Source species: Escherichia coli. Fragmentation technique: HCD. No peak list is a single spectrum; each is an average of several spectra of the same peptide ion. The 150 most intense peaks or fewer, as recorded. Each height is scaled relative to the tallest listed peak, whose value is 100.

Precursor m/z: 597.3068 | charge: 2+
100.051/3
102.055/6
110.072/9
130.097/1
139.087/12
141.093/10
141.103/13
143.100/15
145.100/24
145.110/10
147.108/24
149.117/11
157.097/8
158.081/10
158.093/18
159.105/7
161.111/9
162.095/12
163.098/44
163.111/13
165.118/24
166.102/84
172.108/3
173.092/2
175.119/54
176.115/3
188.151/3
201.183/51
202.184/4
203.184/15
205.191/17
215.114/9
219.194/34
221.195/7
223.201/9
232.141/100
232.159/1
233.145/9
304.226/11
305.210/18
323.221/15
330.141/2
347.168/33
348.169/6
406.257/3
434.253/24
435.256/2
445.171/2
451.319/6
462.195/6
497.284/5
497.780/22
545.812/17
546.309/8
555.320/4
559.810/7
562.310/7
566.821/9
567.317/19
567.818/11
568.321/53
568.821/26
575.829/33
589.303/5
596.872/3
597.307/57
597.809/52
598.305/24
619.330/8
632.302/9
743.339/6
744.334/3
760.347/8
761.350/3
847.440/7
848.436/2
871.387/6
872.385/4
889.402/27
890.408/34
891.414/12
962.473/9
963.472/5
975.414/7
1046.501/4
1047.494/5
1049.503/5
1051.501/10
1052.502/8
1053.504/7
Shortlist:
- [+304.2054]-EQGLDDGR - 99%
Modifications: an iTRAQ 8-plex tag on the N-terminus; Formula: C41[13C]7H80N15[15N]O19; Theoretical neutral mass: 1192.5991 Da; Matched intensity: 36%; Backbone bonds with an ion: 7 of 7; Protein's organism: Escherichia coli; Order taken from the database: none
Matched peaks:
175.119,y1
232.141,y2
347.168,y3
462.195,y4
632.302,y6
760.347,y7
434.253,b1
562.310,b2
619.330,b3
847.440,b5
962.473,b6
158.093,y1-NH3
215.114,y2-NH3
330.141,y3-NH3
445.171,y4-NH3
743.339,y7-NH3
406.257,a1
597.307,p++
102.055,E immonium
305.210,whole tag
233.145,y2 isotope
348.169,y3 isotope
435.256,b1 isotope
597.809,p++ isotope
598.305,p++ 2nd isotope
744.334,y7-NH3 isotope
761.350,y7 isotope
848.436,b5 isotope
963.472,b6 isotope